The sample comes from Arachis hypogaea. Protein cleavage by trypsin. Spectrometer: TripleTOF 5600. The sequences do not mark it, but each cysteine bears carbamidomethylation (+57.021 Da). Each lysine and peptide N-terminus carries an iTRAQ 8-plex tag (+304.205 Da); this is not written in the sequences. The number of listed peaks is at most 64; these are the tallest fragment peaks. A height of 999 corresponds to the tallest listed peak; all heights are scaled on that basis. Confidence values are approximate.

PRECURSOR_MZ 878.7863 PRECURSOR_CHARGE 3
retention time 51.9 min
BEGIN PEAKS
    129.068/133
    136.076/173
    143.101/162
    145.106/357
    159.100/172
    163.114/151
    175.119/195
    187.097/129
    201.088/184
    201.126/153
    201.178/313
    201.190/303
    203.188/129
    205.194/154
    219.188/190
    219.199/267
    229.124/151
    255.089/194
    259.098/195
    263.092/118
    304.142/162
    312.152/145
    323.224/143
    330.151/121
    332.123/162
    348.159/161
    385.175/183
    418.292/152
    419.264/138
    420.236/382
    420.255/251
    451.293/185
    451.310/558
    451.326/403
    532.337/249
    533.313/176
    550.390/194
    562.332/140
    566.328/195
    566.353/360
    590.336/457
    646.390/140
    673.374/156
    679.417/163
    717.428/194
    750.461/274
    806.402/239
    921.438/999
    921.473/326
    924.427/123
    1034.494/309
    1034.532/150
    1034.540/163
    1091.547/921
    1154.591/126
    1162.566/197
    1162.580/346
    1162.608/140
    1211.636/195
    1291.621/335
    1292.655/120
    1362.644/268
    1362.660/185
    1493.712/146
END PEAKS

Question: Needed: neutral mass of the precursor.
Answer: That works out to 2633.337 Da: (m/z − 1.00728) × 3.

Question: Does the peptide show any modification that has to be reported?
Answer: No reportable modification.

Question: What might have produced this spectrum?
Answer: DGLTDDLGAEAMMMEALDK - secure, 99%

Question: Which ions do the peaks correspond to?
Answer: 332.12 int(EAM), 420.24 b1, 451.31 y1, 590.34 b3, 673.37 b4-18, 679.42 y3, 750.46 y4, 806.40 b5, 921.44 b6, 1034.53 b7, 1091.55 b8, 1162.58 b9, 1291.62 b10, 1362.66 b11, 1493.71 b12

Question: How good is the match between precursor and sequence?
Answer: +19.8 ppm, based on a calculated m/z of 878.7689.